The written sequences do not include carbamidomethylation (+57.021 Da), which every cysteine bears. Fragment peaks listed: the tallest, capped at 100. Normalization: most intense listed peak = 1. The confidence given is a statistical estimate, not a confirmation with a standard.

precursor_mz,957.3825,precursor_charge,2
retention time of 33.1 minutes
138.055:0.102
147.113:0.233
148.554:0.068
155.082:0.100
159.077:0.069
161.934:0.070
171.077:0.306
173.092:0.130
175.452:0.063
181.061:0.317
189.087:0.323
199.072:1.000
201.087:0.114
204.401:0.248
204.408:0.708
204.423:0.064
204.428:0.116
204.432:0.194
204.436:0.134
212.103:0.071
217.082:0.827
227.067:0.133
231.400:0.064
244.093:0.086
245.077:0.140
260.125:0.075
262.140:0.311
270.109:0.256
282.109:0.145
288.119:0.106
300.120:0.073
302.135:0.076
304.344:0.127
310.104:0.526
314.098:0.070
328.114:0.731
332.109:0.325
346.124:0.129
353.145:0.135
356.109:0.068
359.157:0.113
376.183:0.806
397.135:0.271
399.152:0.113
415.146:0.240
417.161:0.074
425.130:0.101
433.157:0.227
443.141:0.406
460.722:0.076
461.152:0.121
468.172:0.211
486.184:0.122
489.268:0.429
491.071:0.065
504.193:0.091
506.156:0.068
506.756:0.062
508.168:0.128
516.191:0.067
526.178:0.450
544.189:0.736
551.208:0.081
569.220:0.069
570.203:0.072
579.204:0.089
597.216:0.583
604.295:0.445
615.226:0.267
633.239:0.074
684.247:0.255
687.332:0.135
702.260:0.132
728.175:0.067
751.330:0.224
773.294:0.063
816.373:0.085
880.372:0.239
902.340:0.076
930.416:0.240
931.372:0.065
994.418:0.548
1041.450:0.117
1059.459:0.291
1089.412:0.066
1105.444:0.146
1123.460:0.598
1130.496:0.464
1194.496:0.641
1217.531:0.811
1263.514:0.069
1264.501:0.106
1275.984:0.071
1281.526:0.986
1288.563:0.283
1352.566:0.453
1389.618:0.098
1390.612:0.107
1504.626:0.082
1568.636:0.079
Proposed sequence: ESEDTASAENEM[Oxidation]DLNDK [high]
Modified residues: oxidation on M12 | Formula: C73H116N20O38S | Calculated mass: 1912.7480 Da | Mass error: +1.3 ppm | Matched intensity: 68% | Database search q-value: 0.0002
Peak assignments:
- y1 +K, 147.113
- y2 +D, 262.140
- y3 +N, 376.183
- y4 +L, 489.268
- y5 +D, 604.295
- y6 +M[Oxidation], 751.330
- y7 +E, 880.372
- y8 +N, 994.418
- y9 +E, 1123.460
- y10 +A, 1194.496
- y11 +S, 1281.526
- y12 +A, 1352.566
- y14 +DT, 1568.636
- b2 +ES, 217.082
- b3 +E, 346.124
- b4 +D, 461.152
- b6 +TA, 633.239
- y3-17, 359.157
- y6-64, 687.332
- y7-64, 816.373
- y8-64, 930.416
- y9-64, 1059.459
- y9-18, 1105.444
- y10-64, 1130.496
- y11-64, 1217.531
- y11-18, 1263.514
- y11-17, 1264.501
- y12-64, 1288.563
- y13-64, 1389.618
- b2-18, 199.072
- b3-18, 328.114
- b4-18, 443.141
- b5-18, 544.189
- b6-18, 615.226
- b7-18, 702.260
- b8-18, 773.294
- b9-18, 902.340
- a2, 189.087
- a4, 433.157
- int. TA-18, 155.082
- int. AS, 159.077
- int. TA, 173.092
- int. AE, 201.087
- int. ED-18, 227.067
- int. EN, 244.093
- int. ED, 245.077
- int. TAS, 260.125
- int. DTA-18, 270.109
- int. DTA, 288.119
- int. SED-18, 314.098
- int. SED, 332.109
- int. EDTA, 417.161
- int. NEM[Oxidation]D, 506.156
- y13-64 M+1, 1390.612

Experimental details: Digest: trypsin. Spectrometer: Q Exactive.